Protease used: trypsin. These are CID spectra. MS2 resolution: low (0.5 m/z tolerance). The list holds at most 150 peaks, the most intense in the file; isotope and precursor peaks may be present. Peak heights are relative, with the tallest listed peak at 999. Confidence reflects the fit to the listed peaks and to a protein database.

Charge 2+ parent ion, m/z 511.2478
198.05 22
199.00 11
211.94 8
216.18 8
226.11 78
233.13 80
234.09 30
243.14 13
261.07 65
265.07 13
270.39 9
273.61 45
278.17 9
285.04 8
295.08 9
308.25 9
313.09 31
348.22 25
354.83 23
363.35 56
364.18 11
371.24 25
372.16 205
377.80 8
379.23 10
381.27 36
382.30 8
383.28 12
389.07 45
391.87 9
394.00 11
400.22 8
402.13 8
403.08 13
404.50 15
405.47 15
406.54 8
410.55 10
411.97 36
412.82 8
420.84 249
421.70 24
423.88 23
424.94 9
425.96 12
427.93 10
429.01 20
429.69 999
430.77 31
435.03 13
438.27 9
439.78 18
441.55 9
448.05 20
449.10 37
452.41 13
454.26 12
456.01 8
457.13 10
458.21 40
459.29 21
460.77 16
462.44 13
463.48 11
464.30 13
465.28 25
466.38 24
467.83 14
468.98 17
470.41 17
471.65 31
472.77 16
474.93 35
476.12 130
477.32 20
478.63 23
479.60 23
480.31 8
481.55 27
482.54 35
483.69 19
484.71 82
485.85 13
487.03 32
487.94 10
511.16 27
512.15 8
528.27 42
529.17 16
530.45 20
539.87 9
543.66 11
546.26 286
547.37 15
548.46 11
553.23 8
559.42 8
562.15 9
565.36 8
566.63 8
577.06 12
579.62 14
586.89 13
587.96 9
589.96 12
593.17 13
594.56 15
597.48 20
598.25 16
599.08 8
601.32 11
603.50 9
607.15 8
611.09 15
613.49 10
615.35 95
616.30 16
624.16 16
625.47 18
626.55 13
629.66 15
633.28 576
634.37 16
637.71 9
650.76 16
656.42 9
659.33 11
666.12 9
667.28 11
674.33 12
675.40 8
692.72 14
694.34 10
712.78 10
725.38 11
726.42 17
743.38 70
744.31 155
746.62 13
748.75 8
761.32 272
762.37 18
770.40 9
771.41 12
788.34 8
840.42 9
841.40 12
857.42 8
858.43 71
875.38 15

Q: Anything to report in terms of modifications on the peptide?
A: No, there is none to report.

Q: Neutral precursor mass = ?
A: From (m/z − 1.00728) × 2 we get 1020.481 Da.

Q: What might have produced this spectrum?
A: YPQSPTNSK
Match probability: 0.99
Runners-up: none

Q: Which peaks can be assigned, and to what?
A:
y2 +SK 234.09
y3 +N 348.22
y4 +T 449.10
y5 +P 546.26
y5(2+) 273.61
y6 +S 633.28
y7 +Q 761.32
y7(2+) 381.27
y8(2+) +P 429.69
b2 +YP 261.07
b3 +Q 389.07
b4 +S 476.12
y5-H2O 528.27
y6-H2O 615.35
y7-H2O 743.38
y7-NH3 744.31
y8-H2O(2+) 420.84
b3-H2O 371.24
b4-H2O 458.21
a2 233.13
b3-NH3 or y7-H2O(2+) 372.16
b4 iso1 477.32
y5-H2O iso1 529.17
y5 iso1 547.37
y6-H2O iso1 616.30
y6 iso1 634.37
y7 iso1 762.37

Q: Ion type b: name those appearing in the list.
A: b2, b3 and b4.

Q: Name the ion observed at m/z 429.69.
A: The peak at m/z 429.69 comes from y8(2+), that is, the last 8 residues (PQSPTNSK), charge 2+.